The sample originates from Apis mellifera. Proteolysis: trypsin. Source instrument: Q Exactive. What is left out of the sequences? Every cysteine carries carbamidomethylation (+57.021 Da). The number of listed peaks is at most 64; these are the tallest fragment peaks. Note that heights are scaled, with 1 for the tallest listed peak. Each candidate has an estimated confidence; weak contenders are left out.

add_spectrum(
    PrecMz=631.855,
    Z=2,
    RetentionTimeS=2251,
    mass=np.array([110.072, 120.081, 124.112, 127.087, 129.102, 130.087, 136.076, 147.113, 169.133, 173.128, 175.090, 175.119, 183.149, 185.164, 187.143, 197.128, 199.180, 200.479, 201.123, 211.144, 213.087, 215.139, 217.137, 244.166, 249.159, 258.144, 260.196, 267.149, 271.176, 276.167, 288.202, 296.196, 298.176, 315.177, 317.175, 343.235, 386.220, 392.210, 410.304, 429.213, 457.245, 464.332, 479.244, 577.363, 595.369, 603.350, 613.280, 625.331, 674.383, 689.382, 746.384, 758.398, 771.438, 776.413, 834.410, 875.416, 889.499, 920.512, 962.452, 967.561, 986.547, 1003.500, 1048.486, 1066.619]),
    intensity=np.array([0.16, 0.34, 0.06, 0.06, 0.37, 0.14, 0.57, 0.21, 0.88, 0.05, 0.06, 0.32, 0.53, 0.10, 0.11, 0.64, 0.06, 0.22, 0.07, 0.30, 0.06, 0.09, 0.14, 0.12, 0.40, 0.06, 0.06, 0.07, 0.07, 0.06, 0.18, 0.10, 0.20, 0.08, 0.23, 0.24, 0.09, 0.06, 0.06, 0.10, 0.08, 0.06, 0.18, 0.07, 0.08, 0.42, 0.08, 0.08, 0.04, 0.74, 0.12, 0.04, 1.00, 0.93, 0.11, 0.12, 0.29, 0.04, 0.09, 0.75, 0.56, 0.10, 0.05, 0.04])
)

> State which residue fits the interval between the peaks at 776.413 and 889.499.
Difference 113.086, in line with leucine or isoleucine (L/I) (residue mass 113.084).

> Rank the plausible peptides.
* YIPLSPLSSTGK (prob. 99%)

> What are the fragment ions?
776.413  y8
689.382  y7
136.076  imm. Y
986.547  y10
249.159  a2
129.102  y1-H2O
889.499  y9
147.113  y1
298.176  int. PLS
479.244  y5
130.087  y1-NH3
392.210  y4
758.398  y8-H2O
Further peaks fit a co-eluting peptide: VPVPVPAPYPVK, 2+, precursor 631.88. Ions: b2 197.128, b3 296.196, y3 343.235, y5 603.350, y6 674.383, y7 771.438, y9 967.561